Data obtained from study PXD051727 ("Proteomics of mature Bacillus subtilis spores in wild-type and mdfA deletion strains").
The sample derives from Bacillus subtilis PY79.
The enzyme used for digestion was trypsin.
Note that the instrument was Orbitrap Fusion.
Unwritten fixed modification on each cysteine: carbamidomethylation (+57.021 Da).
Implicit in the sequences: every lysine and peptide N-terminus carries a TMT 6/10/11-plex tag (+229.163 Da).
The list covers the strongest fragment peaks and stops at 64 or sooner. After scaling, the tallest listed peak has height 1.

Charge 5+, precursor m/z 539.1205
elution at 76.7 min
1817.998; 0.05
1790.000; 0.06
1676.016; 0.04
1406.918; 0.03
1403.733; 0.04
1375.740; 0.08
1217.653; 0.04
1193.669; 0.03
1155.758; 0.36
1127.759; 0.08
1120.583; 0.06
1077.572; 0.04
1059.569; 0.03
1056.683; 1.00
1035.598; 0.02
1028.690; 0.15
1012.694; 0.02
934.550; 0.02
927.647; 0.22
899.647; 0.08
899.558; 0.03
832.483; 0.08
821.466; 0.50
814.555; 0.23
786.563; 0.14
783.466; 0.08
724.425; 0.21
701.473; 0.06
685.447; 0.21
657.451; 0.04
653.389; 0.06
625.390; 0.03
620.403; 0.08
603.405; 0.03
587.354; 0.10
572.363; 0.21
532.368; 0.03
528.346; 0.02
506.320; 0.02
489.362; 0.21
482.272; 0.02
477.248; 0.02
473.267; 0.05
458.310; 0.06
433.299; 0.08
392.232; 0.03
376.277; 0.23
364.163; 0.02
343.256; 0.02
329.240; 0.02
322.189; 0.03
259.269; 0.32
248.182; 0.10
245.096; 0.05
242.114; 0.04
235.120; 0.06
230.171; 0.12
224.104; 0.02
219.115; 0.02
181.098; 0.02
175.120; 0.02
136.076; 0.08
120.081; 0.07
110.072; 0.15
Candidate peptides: {"KNLIEVPM[Oxidation]VGTTIPHEIIGR": "very high, 99%"}
Mods: oxidation on M8; Formula: C115[13C]8H209N29[15N]2O33S; Monoisotopic mass: 2690.5559 Da; Precursor mass error: +3.8 ppm; Intensity explained: 54%; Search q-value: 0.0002; Source protein: Small ribosomal subunit protein uS5 (rpsE, P21467); Residues whose order the peaks leave open: K1-N2, P7-V9, G10-T11, P14-H15, I17-G19
Peaks accounted for: 175.12 y1 | 458.31 y4 | 587.35 y5 | 821.47 y7 | 934.55 y8 | 1035.60 y9 | 1193.67 y11 | 701.47 b2 | 814.56 b3 | 927.65 b4 | 1056.68 b5 | 1155.76 b6 | 786.56 a3 | 899.65 a4 | 1028.69 a5 | 1127.76 a6 | 235.12 int(PH) | 245.10 int(PM[Oxidation]) | 364.16 int(PHE) | 477.25 int(IPHE) | 110.07 immonium H | 230.17 whole tag
Probable second peptide in the scan: VSVGIM[Oxidation]YMIK, 3+, precursor 538.98. Ions: 376.28 y1 | 489.36 y2 | 572.36 b4 | 620.40 y3 | 685.45 b5 | 783.47 y4 | 832.48 b6